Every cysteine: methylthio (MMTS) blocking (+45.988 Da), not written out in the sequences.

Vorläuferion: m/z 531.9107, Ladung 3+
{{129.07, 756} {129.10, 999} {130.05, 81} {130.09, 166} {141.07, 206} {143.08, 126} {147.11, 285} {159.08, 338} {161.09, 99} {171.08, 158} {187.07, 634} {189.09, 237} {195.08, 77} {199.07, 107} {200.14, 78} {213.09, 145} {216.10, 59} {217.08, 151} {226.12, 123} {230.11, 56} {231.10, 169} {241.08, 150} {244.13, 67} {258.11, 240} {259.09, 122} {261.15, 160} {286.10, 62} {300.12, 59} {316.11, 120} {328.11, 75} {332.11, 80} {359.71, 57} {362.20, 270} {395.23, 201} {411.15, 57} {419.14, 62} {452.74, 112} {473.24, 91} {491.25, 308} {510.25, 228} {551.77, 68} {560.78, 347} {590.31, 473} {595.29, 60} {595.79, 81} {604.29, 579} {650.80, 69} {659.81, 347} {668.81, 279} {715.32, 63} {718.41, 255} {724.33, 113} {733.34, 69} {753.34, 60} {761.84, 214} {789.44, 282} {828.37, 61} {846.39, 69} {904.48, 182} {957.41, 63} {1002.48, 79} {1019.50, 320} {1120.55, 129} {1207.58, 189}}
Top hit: AGEESTDDAKVETNK (confidence 0.99)
Precursor mass error: -4.0 ppm
Matched intensity: 90%
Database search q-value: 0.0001
Peak annotations:
- b(2), 129.07
- y(1)-H2O, 129.10
- y(1)-NH3, 130.09
- y(1), 147.11
- int(GE-CO), 159.08
- int(ST-CO), 161.09
- int(ST-H2O), 171.08
- int(GE), 187.07
- int(ST), 189.09
- int(ES-H2O), 199.07
- int(AK), 200.14
- int(ET-H2O), 213.09
- int(TN), 216.10
- int(ES), 217.08
- a(3), 230.11
- int(ET), 231.10
- int(EE-H2O), 241.08
- y(2)-NH3, 244.13
- b(3), 258.11
- int(EE), 259.09
- y(2), 261.15
- int(GEE), 316.11
- int(TDD), 332.11
- y(6)++, 359.71
- y(3), 362.20
- y(7)++, 395.23
- int(STDD), 419.14
- y(8)++, 452.74
- y(4)-H2O, 473.24
- y(4), 491.25
- y(9)++, 510.25
- y(10)-H2O++, 551.77
- y(10)++, 560.78
- y(5), 590.31
- y(11)-H2O++, 595.29
- y(11)-H2O++ iso1, 595.79
- y(11)++, 604.29
- y(12)-H2O++, 659.81
- y(12)++, 668.81
- y(6), 718.41
- y(13)-H2O++, 724.33
- y(13)++, 733.34
- y(14)++, 761.84
- y(7), 789.44
- y(8), 904.48
- y(9)-NH3, 1002.48
- y(9), 1019.50
- y(10), 1120.55
- y(11), 1207.58

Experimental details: Sample species: Marchantia polymorpha. Digestion of the proteins employed trypsin. The measurements used Orbitrap Exploris 480 as the mass spectrometer and HCD for fragmentation.